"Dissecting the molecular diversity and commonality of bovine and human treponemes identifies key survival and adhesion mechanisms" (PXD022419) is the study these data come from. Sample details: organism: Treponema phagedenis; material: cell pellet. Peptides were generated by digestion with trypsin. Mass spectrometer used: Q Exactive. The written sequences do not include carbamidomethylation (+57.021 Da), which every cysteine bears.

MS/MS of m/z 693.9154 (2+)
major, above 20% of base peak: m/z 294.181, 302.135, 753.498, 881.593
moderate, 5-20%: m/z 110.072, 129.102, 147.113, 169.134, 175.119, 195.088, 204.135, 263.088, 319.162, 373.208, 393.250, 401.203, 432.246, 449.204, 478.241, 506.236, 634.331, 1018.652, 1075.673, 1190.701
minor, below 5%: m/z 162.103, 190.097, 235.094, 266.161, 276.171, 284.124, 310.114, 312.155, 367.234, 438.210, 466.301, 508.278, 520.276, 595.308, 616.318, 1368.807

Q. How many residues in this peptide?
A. 13 residues long.

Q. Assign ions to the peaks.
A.
* 175.12 = y1 +R
* 753.50 = y7
* 881.59 = y8 +K
* 1018.65 = y9 +H
* 1075.67 = y10 +G
* 1190.70 = y11 +D
* 312.16 = b3 +PVD
* 506.24 = b5 +GH
* 634.33 = b6 +K
* 616.32 = b6-H2O
* 169.13 = a2
* 478.24 = a5
* 195.09 = internal GH
* 266.16 = internal HK
* 310.11 = internal DGH
* 367.23 = internal PAVV
* 438.21 = internal DGHK
* 466.30 = internal PAVVV
* 110.07 = H immonium

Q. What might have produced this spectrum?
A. PVDGHKPAVVVLR, very strong, 99%

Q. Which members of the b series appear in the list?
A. b3, b5 and b6.